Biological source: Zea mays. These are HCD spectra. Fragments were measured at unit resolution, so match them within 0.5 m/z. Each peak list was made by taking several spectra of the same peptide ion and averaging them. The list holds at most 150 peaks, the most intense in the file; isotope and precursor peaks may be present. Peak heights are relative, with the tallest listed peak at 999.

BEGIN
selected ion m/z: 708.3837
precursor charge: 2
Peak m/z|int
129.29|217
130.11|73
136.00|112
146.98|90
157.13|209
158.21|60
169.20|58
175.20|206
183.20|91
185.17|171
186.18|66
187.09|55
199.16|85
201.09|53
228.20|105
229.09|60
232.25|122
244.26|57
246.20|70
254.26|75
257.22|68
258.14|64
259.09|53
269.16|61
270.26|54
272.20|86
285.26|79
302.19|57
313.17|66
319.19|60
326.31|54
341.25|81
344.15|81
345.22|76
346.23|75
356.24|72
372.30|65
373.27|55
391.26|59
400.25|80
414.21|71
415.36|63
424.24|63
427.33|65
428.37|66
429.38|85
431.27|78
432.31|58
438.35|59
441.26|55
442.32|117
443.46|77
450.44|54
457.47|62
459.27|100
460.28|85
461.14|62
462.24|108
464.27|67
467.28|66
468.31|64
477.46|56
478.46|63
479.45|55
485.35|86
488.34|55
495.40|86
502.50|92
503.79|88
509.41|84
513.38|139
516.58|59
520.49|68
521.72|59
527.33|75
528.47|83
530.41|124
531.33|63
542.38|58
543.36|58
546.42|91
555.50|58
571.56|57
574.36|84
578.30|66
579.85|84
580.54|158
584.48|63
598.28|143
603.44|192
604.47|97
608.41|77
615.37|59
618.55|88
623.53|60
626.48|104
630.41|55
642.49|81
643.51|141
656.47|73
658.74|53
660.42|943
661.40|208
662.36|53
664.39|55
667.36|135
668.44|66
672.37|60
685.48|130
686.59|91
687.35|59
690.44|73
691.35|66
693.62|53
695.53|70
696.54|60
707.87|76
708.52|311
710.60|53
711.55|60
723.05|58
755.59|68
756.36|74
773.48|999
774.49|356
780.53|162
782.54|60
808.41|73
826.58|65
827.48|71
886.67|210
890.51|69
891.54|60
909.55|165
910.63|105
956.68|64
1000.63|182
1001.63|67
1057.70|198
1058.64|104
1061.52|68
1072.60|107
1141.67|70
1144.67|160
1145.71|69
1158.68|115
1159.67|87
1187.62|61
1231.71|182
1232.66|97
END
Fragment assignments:
a2 or y1-H2O 157.13
y1 175.20
b2 185.17
y2 232.25
a3 244.26
b3-H2O 254.26
b3 272.20
b4-H2O 341.25
y4-NH3 442.32
y4 459.27
b6-NH3 513.38
b6 530.41
y5 546.42
y6 603.44
y6 M+1 604.47
b7-NH3 626.48
b7 643.51
y7 660.42
y7 M+1 661.40
y8-H2O 755.59
y8 773.48
y8 M+1 774.49
y9 886.67
y10 1000.63
y10 M+1 1001.63
y11 1057.70
y11 M+1 1058.64
y12 1144.67
y12 M+1 1145.71
y13 1231.71
y13 M+1 1232.66
ID: IASSGNILGGSNIGR
Match confidence: 99%
Modified residues: none
Formula: C58H102N20O21
Theoretical neutral mass: 1414.7528 Da
Stretches of unproven order: I1-A2, N12-I13